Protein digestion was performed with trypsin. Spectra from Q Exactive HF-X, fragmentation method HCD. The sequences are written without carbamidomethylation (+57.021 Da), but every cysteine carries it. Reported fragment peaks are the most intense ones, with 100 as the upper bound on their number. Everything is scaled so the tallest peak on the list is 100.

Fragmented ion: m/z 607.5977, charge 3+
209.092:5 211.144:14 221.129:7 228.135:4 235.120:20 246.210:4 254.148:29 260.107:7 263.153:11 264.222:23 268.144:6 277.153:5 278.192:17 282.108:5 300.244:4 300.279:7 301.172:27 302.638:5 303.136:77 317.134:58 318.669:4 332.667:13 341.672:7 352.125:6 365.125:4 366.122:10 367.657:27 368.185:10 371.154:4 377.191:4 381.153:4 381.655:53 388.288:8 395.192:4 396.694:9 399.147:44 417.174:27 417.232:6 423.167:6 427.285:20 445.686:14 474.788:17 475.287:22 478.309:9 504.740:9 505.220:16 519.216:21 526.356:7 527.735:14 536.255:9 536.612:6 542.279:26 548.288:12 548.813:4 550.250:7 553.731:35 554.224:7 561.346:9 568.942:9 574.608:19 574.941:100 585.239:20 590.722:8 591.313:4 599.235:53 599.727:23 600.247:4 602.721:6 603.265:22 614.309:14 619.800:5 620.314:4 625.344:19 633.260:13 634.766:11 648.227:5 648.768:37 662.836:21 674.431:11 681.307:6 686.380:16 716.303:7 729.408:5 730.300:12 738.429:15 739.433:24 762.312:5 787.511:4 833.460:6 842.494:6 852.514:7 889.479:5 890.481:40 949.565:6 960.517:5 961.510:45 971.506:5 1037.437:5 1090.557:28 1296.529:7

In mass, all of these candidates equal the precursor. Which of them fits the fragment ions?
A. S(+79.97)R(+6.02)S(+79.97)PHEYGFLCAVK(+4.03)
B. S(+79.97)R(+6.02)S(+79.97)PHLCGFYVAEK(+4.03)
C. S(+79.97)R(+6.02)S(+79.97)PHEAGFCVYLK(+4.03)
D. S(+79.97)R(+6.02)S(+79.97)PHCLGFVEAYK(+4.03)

S(+79.97)R(+6.02)S(+79.97)PHEAGFCVYLK(+4.03), listed as C. Ion types: b and y; matched: 5 for A, 4 for B, 13 for C and 4 for D.

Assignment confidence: 0.99
Identified fragments:
y2 +LK(+4.03) 264.222
y3 +Y 427.285
y4 +V 526.356
y5 +C 686.380
y6 +F 833.460
y6^2 417.232
y7 +G 890.481
y8 +A 961.510
y9 +E 1090.557
y10^2 +H 614.309
y11^2 +P 662.836
b5^2 366.122
b10^2 648.227
y2-18 246.210
b3-98 399.147
b5-98 633.260
b5-98^2 317.134
b6-98 762.312
b6-98^2 381.655
b7-98^2 417.174
b8-98^2 445.686
b9-98 1037.437
b9-98^2 519.216
b10-98^2 599.235
b11-98 1296.529
b11-98^2 648.768
b12-98^2 730.300
precursor-98^3 574.941
internal PH 235.120
internal CV 260.107
internal YL 277.153
internal CVY 423.167
internal CVYL 536.255